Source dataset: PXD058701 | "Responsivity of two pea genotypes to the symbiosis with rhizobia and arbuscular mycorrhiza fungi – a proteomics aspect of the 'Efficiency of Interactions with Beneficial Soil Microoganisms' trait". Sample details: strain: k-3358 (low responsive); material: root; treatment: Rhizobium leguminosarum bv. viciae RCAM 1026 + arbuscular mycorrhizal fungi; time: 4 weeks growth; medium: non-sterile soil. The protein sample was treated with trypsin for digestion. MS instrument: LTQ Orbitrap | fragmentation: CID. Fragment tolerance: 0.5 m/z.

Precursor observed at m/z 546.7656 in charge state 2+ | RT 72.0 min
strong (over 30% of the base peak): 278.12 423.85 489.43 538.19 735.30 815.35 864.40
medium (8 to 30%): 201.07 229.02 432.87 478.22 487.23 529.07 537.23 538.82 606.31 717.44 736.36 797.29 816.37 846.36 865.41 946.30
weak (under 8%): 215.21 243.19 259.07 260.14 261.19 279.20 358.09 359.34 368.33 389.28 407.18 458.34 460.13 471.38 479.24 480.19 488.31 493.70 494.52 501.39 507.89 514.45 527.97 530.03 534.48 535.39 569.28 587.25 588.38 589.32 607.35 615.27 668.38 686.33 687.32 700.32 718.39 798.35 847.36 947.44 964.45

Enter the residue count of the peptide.
9 residues long.

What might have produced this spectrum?
DLEEKAEMK (prob. 0.99)

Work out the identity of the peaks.
  278.12 y2 +MK
  407.18 y3 +E
  478.22 y4 +A
  606.31 y5 +K
  735.30 y6 +E
  864.40 y7 +E
  432.87 y7(2+)
  489.43 y8(2+) +L
  229.02 b2 +DL
  358.09 b3 +E
  487.23 b4 +E
  615.27 b5 +K
  686.33 b6 +A
  815.35 b7 +E
  946.30 b8 +M
  260.14 y2-H2O
  460.13 y4-H2O
  588.38 y5-H2O
  846.36 y7-H2O
  423.85 y7-H2O(2+)
  668.38 b6-H2O
  797.29 b7-H2O
  201.07 a2
  587.25 a5
  538.19 prec-H2O(2+)
  479.24 y4 M+1
  488.31 b4 M+1
  607.35 y5 M+1
  687.32 b6 M+1
  736.36 y6 M+1
  816.37 b7 M+1
  865.41 y7 M+1
  947.44 b8 M+1

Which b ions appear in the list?
b2, b3, b4, b5, b6, b7 and b8.

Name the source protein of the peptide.
Sucrose synthase (Sus1, Q9T0M9, Pisum sativum), residues 617 to 625; the same sequence is also encoded elsewhere (other genes: 1).

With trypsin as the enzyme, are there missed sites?
Missed sites: 1, after K5.